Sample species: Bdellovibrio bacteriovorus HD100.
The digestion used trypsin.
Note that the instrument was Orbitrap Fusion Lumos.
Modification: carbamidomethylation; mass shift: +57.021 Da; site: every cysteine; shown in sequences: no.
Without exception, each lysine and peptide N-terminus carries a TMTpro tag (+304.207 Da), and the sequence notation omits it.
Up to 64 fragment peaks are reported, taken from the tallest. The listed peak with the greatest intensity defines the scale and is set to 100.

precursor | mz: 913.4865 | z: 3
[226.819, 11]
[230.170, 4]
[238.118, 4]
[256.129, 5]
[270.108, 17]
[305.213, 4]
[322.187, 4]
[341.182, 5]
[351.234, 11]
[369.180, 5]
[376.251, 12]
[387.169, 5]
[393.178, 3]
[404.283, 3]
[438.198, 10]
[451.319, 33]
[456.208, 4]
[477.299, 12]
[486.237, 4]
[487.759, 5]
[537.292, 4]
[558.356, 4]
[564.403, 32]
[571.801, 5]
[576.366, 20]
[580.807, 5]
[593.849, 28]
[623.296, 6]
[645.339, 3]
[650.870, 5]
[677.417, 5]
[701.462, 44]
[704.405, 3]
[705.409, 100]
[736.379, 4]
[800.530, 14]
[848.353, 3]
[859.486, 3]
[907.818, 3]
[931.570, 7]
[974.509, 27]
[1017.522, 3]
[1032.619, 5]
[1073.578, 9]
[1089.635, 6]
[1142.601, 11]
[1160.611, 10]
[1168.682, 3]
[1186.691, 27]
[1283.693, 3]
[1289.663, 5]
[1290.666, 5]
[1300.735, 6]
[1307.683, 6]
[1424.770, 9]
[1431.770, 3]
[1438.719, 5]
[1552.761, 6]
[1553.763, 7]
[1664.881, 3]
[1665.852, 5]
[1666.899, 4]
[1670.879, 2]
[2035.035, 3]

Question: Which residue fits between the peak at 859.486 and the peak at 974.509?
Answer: Difference 115.023, in line with aspartate (D) (residue mass 115.027).

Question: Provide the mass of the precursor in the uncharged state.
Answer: From (m/z − 1.00728) × 3 we get 2737.438 Da.

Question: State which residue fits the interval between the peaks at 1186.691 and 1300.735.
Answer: The distance between the peaks is 114.044, which fits the residue mass of asparagine (N), 114.043.

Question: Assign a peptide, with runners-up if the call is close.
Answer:
1. ATVEPGDVSFMNPGTMVHLK (99%)

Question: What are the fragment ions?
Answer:
ion	m/z
int PGT-H2O	238.118
int PGT	256.129
int PGD	270.108
tag ion	305.213
y3++	351.234
b1+	376.251
int PGTM	387.169
y1+	451.319
int PGDVS	456.208
b2+	477.299
int PGTMV	486.237
b3-H2O+	558.356
y2+	564.403
b3+	576.366
y8++	593.849
int PGTMVH	623.296
y9++	650.870
a4+	677.417
y3+	701.462
b4+	705.409
y4+	800.530
b6+	859.486
precursor-NH3+++	907.818
y5+	931.570
b7+	974.509
y16++	1017.522
y6+	1032.619
b8+	1073.578
y7+	1089.635
b9-H2O+	1142.601
b9+	1160.611
y8-H2O+	1168.682
y8+	1186.691
b10-H2O+	1289.663
b10-H2O+ iso1	1290.666
y9+	1300.735
b10+	1307.683
y10+	1431.770
b11+	1438.719
b12+	1552.761
b12+ iso1	1553.763

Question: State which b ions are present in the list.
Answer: b1, b2, b3, b4, b6, b7, b8, b9, b10, b11 and b12.

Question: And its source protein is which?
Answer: Transporter (Bd3770, Q6MGZ4), residues 44 to 63.